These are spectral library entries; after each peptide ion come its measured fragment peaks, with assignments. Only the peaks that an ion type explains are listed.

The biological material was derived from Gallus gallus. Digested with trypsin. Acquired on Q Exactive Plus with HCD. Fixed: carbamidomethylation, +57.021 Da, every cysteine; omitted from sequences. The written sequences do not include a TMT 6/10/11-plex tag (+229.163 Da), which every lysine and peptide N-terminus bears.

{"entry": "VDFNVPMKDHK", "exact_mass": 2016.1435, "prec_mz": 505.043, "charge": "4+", "mz": [110.0714, 120.0808, 230.1696, 257.1706, 301.2425, 314.6838, 329.2388, 372.8892, 376.2750, 405.2409, 444.2647, 473.2884, 489.3020, 493.3123, 513.3340, 558.8335, 563.3373, 586.3567, 591.3323, 598.3484, 607.3585, 628.3592, 677.3799, 701.3836, 705.3750, 776.4458, 804.4373], "int": [16, 26, 39, 9, 4, 4, 8, 3, 31, 12, 50, 4, 3, 14, 58, 16, 5, 5, 39, 6, 100, 9, 16, 29, 83, 5, 5], "ann": ["imm(H)", "imm(F)", "intact tag", "y(2)²⁺", "a(1)", "y(3)²⁺", "b(1)", "y(5)³⁺", "y(1)", "y(6)³⁺", "b(2)", "internal-KD", "internal-MK", "y(4)²⁺", "y(2)", "y(5)²⁺", "a(3)", "internal-PMK", "b(3)", "y(6)-H2O²⁺", "y(6)²⁺", "y(3)", "a(4)", "internal-PMKD", "b(4)", "a(5)", "b(5)"]}
P(correct): 99%

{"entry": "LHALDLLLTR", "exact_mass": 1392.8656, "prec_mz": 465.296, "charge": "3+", "mz": [110.0713, 158.0923, 175.1187, 201.1228, 215.1388, 229.1177, 230.1693, 240.6595, 259.1391, 276.1796, 300.1547, 315.2587, 342.2016, 343.2532, 372.2231, 389.2494, 390.2325, 452.3172, 480.3121, 502.3344, 551.3486, 615.4174, 730.4424, 779.4604, 843.5250], "int": [45, 6, 30, 9, 5, 13, 21, 100, 16, 32, 5, 13, 10, 51, 10, 32, 66, 12, 78, 35, 36, 36, 46, 16, 14], "ann": ["imm(H)", "y(1)-NH3", "y(1)", "internal-LD-CO", "internal-LT", "internal-LD", "intact tag", "b(2)²⁺", "y(2)-NH3", "b(3)²⁺", "internal-ALD", "a(1)", "internal-LDL", "b(1)", "y(3)-NH3", "y(3)", "b(5)²⁺", "a(2)", "b(2)", "y(4)", "b(3)", "y(5)", "y(6)", "b(5)", "y(7)"]}
P(correct): 99%

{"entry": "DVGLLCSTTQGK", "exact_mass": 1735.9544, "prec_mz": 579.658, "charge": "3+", "mz": [101.0710, 133.0428, 230.1694, 272.6682, 345.1965, 376.2747, 433.2957, 444.2637, 501.2854, 544.3265, 561.3544, 586.3749, 614.3691, 662.4014, 727.4518, 763.4420, 850.4741, 859.4841, 887.4843, 956.4987], "int": [4, 34, 29, 4, 8, 28, 73, 6, 32, 18, 34, 17, 100, 25, 66, 7, 5, 4, 14, 5], "ann": ["imm(Q)", "imm(C(cam))", "intact tag", "y(3)-NH3²⁺", "b(1)", "y(1)", "y(2)", "b(2)", "b(3)", "y(3)-NH3", "y(3)", "a(4)", "b(4)", "y(4)", "b(5)", "y(5)", "y(6)", "a(6)", "b(6)", "b(7)-H2O"]}
P(correct): 99%

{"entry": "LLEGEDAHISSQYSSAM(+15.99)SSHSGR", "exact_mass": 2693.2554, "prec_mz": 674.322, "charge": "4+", "mz": [101.0713, 110.0714, 136.0756, 209.1035, 230.1696, 232.1396, 306.6467, 319.1730, 343.2550, 456.2323, 456.3387, 543.2623, 547.7869, 585.3820, 604.3289, 630.2924, 638.8405, 647.8453, 682.3527, 691.3611, 713.3296, 744.3082, 746.3846, 755.3869, 777.3320, 784.3651, 836.9201, 848.3682, 886.4701, 935.3995, 957.5078, 1022.4312, 1121.4965], "int": [13, 100, 46, 7, 18, 8, 6, 23, 8, 19, 8, 18, 47, 11, 19, 35, 10, 19, 11, 8, 21, 6, 26, 21, 9, 14, 9, 8, 51, 8, 53, 10, 6], "ann": ["imm(Q)", "imm(H)", "imm(Y)", "internal-AH", "intact tag", "y(2)", "y(6)-H2O²⁺", "y(3)", "b(1)", "y(4)", "b(2)", "y(5)", "b(8)²⁺", "b(3)", "b(9)²⁺", "y(6)", "b(10)-H2O²⁺", "b(10)²⁺", "b(11)-H2O²⁺", "b(11)²⁺", "y(7)-CH4SO", "y(14)²⁺", "b(12)-H2O²⁺", "b(12)²⁺", "y(7)", "y(8)-CH4SO", "b(13)²⁺", "y(8)", "b(6)", "y(9)", "b(7)", "y(10)", "y(11)-CH4SO"]}
P(correct): 99%

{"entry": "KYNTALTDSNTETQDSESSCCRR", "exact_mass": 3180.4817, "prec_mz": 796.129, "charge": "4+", "mz": [112.0873, 175.1191, 230.1698, 413.1763, 432.7699, 483.2938, 518.8129, 521.2143, 575.3525, 625.8763, 683.3914, 693.2791, 726.9119, 783.9266, 791.6259, 791.8773, 792.1248, 808.3130, 898.9633, 908.8537, 949.4864, 966.3653, 1003.1122, 1016.8902, 1024.3820, 1071.0330, 1108.9486], "int": [14, 16, 23, 25, 30, 30, 64, 100, 42, 20, 49, 25, 22, 17, 23, 55, 56, 17, 11, 45, 13, 12, 20, 17, 19, 14, 12], "ann": ["imm(R-NH3)", "y(1)", "intact tag", "y(6)²⁺", "b(3)²⁺", "b(4)²⁺", "b(5)²⁺", "y(8)²⁺", "b(6)²⁺", "b(7)²⁺", "b(8)²⁺", "y(11)²⁺", "b(9)²⁺", "b(10)²⁺", "parent-H2O⁴⁺", "parent-NH3⁴⁺", "parent-NH3⁴⁺ iso1", "y(13)²⁺", "b(12)²⁺", "y(15)²⁺", "b(13)²⁺", "y(16)²⁺", "b(22)³⁺", "y(17)²⁺", "y(8)-NH3", "b(15)²⁺", "y(19)²⁺"]}
P(correct): 99%